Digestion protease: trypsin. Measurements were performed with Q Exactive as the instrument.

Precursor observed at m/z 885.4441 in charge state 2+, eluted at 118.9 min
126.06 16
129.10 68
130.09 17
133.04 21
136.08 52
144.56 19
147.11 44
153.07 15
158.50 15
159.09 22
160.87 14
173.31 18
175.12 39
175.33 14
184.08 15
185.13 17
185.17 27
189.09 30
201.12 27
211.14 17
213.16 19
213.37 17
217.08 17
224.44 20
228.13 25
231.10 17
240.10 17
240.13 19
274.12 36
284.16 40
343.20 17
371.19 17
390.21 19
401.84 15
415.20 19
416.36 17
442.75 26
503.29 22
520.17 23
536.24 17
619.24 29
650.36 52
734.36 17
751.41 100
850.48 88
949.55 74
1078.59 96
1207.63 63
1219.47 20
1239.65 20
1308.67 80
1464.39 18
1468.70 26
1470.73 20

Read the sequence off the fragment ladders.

The precursor has m/z 885.4441 and charge 2+, which gives a neutral mass of 1768.874 Da.

For the y series, read from the C-terminus and start from water plus a proton (19.018):
y1 175.12: +156.10 = R
y3 390.21: +215.09 = a mass that would fit N + T, or Q + S
y4 503.29: +113.08 = L/I
y5 650.36: +147.07 = F
y6 751.41: +101.05 = T
y7 850.48: +99.07 = V
y8 949.55: +99.07 = V
y9 1078.59: +129.04 = E
y10 1207.63: +129.04 = E
y11 1308.67: +101.04 = T
y12 1468.70: +160.03 = C(+57.02)
What is left from the last y ion to MH+: 301.18 = an unassigned stretch

So far the sequence reads {301.18}C(cam)TEEVVTFL{215.09}R, with masses in place of the unread parts. L stands for leucine or isoleucine, which have the same mass.

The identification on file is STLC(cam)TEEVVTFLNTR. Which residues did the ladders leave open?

301.18 Da is STL, whose residues add up to 301.164.
215.09 Da is NT, whose residues add up to 215.091.
The peptide's calculated mass is 1768.867 Da.

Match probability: 0.99
Matched peaks: 133.04: Imm-C(cam), 175.12: y(1), 189.09: b(2), 201.12: VT internal, 228.13: LN internal, 231.10: TE internal, 274.12: LC(cam) internal, 284.16: b(3)-H2O, 390.21: y(3), 503.29: y(4), 520.17: C(cam)TEE internal, 650.36: y(5), 751.41: y(6), 850.48: y(7), 949.55: y(8), 1078.59: y(9), 1207.63: y(10), 1308.67: y(11), 1468.70: y(12)